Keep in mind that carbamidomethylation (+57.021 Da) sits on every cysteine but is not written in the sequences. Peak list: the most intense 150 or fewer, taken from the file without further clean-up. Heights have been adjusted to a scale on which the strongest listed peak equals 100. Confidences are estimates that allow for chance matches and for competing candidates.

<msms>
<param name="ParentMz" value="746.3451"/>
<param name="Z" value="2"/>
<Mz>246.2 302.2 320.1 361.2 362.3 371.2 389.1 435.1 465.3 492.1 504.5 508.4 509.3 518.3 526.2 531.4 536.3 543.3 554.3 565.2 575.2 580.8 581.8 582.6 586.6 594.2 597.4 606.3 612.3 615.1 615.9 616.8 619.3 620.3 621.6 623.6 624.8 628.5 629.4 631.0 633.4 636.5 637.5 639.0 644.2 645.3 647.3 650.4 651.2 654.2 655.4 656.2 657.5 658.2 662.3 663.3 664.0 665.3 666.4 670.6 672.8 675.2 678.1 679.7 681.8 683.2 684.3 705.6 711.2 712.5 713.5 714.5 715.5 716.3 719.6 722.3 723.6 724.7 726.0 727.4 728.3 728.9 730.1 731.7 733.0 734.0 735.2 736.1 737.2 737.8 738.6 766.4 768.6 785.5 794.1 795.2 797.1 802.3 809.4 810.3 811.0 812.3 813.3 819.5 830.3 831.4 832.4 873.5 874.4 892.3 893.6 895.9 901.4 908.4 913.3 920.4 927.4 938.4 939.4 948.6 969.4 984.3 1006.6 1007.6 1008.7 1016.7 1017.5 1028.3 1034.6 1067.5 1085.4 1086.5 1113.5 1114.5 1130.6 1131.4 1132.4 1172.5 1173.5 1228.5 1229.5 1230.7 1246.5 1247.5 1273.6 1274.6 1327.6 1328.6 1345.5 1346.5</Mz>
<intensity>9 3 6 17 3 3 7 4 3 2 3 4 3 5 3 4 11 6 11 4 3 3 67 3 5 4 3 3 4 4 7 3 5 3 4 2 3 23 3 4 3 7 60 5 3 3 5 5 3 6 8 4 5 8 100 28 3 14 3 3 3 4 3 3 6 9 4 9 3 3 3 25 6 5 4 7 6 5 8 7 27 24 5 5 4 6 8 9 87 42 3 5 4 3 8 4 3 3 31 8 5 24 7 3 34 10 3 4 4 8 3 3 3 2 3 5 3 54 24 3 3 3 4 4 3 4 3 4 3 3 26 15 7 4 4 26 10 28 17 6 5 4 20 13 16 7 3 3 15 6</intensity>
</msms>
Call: FATSFEM(ox)PGFDVK (99%)
PTMs: oxidation on M7
Chemical formula: C69H98N14O21S
Calculated mass: 1490.6752 Da
Mass error: +0.3 ppm
Bonds covered: 11 of 12
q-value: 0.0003
From protein: Serine hydroxymethyltransferase (KP509_16G071800, A0A8T2T1R5)
Observed mass: 1490.676 Da
Order not fixed by the main ion series: F1-A2
Annotation:
m/z 662.3: y6+
m/z 737.2: parent-H2O++
m/z 637.5: y11++
m/z 938.4: y8+
m/z 830.3: b7+
m/z 809.4: y7+
m/z 663.3: y6+ iso1
m/z 1172.5: y10+
m/z 1085.4: y9+
m/z 1131.4: b10+
m/z 939.4: y8+ iso1
m/z 812.3: b7-H2O+
m/z 628.5: y11-H2O++
m/z 1246.5: b11+
m/z 361.2: y3+
m/z 1173.5: y10+ iso1
m/z 1273.6: y11+
m/z 1086.5: y9+ iso1
m/z 1345.5: b12+
m/z 665.3: b6-H2O+
m/z 1247.5: b11+ iso1
m/z 536.3: b5-H2O+
m/z 554.3: b5+
m/z 831.4: b7+ iso1
m/z 1132.4: b10+ iso1
m/z 683.2: b6+
m/z 246.2: y2+
m/z 810.3: y7+ iso1
m/z 389.1: b4-H2O+
m/z 1274.6: y11+ iso1
m/z 813.3: b7-H2O+ iso1
m/z 1113.5: b10-H2O+
m/z 1228.5: b11-H2O+
m/z 1346.5: b12+ iso1
m/z 320.1: b3+
m/z 1229.5: b11-H2O+ iso1
m/z 920.4: y8-H2O+
m/z 565.2: y5+
m/z 684.3: b6+ iso1
m/z 1114.5: b10-H2O+ iso1
m/z 927.4: b8+
m/z 526.2: a5+
m/z 666.4: b6-H2O+ iso1
m/z 984.3: b9+
m/z 362.3: y3+ iso1
m/z 1067.5: y9-H2O+

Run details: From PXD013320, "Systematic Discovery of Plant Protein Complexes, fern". Organism: Ceratopteris richardii. Experimental condition: run type: fraction series; material: frond extract; extract: native extract, size exclusion chromatography. Protein cleavage by trypsin. Instrument: Orbitrap Fusion. Fragment m/z values are accurate only to about 0.5.